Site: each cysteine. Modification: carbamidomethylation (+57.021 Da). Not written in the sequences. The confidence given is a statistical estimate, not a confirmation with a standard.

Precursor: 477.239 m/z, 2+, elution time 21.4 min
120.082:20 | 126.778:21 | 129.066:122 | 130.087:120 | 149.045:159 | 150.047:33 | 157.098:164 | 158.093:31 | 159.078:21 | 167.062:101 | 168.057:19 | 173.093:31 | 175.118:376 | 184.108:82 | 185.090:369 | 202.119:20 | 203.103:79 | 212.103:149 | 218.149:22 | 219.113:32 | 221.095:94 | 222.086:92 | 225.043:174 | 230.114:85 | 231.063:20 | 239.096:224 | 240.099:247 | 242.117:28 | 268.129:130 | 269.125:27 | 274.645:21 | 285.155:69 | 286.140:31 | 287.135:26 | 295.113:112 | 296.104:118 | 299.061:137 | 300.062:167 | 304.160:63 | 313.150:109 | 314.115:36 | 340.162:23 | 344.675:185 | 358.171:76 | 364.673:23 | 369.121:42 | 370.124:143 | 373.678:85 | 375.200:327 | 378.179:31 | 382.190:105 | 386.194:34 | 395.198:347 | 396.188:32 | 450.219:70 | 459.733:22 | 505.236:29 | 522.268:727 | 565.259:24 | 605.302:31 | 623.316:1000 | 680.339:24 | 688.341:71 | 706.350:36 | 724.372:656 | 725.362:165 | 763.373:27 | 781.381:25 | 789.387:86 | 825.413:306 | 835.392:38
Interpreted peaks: 175.118 (y1 +R); 304.160 (y2 +E); 375.200 (y3 +A); 522.268 (y4 +F); 623.316 (y5 +T); 724.372 (y6 +T); 825.413 (y7 +T); 129.066 (b2 +GA); 230.114 (b3 +T); 158.093 (y1-NH3); 287.135 (y2-NH3); 358.171 (y3-NH3); 505.236 (y4-NH3); 605.302 (y5-H2O); 706.350 (y6-H2O); 212.103 (b3-H2O); 313.150 (b4-H2O); 202.119 (a3); 173.093 (int(AT)); 203.103 (int(TT)); 219.113 (int(FA)); 120.082 (immonium F)
Potential peptides:
  GATTTFAER: 0.99
Mods: none | Formula: C40H64N12O15 | Theoretical neutral mass: 952.4614 Da | Matched intensity: 49% | Cleavages seen: 7 of 8 | Protein match: Hypothetical sulfate ABC transporter, sulfate-binding protein (BruAb1_1330, Q57CH1) | Location: 198-206 | Protein's organism: Brucella abortus | Measured neutral mass: 952.463 Da | Order not shown by the fragments: G1-A2

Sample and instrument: Sample species: Brucella abortus. Recorded for this sample: strain: 104-M; material: cells. Protein digestion was performed with trypsin. Spectrometer: Q Exactive.